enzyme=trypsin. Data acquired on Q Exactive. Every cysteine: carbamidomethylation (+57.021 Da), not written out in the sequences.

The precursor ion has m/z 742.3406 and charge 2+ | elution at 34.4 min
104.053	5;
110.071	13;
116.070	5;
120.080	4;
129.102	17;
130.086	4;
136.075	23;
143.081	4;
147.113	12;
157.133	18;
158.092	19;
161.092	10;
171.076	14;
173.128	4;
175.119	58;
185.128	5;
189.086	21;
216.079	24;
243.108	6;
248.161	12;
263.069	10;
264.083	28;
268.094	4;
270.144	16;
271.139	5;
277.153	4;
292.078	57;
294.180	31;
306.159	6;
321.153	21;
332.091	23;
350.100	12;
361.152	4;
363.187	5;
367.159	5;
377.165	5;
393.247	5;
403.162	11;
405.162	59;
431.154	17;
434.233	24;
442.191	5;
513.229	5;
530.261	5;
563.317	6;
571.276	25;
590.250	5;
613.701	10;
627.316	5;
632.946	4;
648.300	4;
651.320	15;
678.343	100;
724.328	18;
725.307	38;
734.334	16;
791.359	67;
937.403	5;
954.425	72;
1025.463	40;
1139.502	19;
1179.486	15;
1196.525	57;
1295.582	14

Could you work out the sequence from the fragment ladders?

The precursor appears at m/z 742.3406 with charge 2+; its neutral mass is 1482.667 Da.

Beginning at water plus a proton (19.018), read the y ions from the C-terminus:
y1 175.119: +156.101 = R
y2 306.159: +131.040 = M
y4 571.276: +265.117 = tentatively H + Q, order unknown
y5 734.334: +163.058 = Y
y6 791.359: +57.025 = G
y7 954.425: +163.066 = Y
y8 1025.463: +71.038 = A
y9 1139.502: +114.039 = N
y10 1196.525: +57.023 = G
y11 1295.582: +99.057 = V
Delta mass, final y ion to intact peptide (MH+): 188.09 = tentatively S + T, order unknown

b ladder as read from the N-terminus, with a proton (1.007) as the base:
b2 189.086: +188.079 = tentatively G + M, or S + T, order unknown
b(n) 530.261: +341.175 = an unassigned stretch

That gives {188.079}VGNAYGY{265.117}MR; these steps do not settle the rest.

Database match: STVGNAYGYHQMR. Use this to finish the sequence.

- ST: calculated 188.080, observed 188.079
- HQ: calculated 265.117, observed 265.117
Whole peptide: calculated 1482.667 Da, measured 1482.667.

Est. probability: 99%
Explained peaks: imm. M 104.053; imm. H 110.071; imm. Y 136.075; y(1)-NH3 158.092; a(2) 161.092; b(2)-H2O 171.076; y(1) 175.119; b(2) 189.086; internal GNA 243.108; b(3)-H2O 270.144; internal VGN 271.139; y(2) 306.159; b(5)-NH3 442.191; y(8)^2+ 513.229; b(6) 530.261; y(4) 571.276; y(10)-NH3^2+ 590.250; y(11)^2+ 648.300; y(5) 734.334; y(6) 791.359; y(7)-NH3 937.403; y(7) 954.425; y(8) 1025.463; y(9) 1139.502; y(10) 1196.525; y(11) 1295.582